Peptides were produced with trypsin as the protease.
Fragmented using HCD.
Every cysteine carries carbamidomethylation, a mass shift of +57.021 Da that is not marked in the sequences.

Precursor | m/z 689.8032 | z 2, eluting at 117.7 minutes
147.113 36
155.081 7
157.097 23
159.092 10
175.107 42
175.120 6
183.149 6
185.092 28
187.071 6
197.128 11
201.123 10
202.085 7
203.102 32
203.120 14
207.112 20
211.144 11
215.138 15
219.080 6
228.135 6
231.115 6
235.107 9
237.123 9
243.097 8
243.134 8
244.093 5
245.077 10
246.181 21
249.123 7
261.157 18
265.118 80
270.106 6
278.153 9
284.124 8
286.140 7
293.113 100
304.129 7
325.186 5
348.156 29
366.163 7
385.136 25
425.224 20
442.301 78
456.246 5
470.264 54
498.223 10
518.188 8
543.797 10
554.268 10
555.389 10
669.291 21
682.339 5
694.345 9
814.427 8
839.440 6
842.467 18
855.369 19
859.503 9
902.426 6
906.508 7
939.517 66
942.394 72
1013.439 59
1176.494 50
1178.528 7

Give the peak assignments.
- y1, 147.113
- y2, 278.153
- y3, 425.224
- y4, 554.268
- y5, 669.291
- y6, 855.369
- y7, 942.394
- y8, 1013.439
- y9, 1176.494
- b2, 203.102
- b3, 366.163
- y8-H2O²⁺, 498.223
- b2-H2O, 185.092
- b3-H2O, 348.156
- a2, 175.107
- int. SWDE, 518.188
- immonium W, 159.092

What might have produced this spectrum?
TTYASWDEFMK - 99%

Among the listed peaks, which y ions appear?
y1, y2, y3, y4, y5, y6, y7, y8 and y9.

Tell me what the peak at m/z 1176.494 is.
m/z 1176.494 is assigned as y9, that is, the last 9 residues (YASWDEFMK), charge 1+.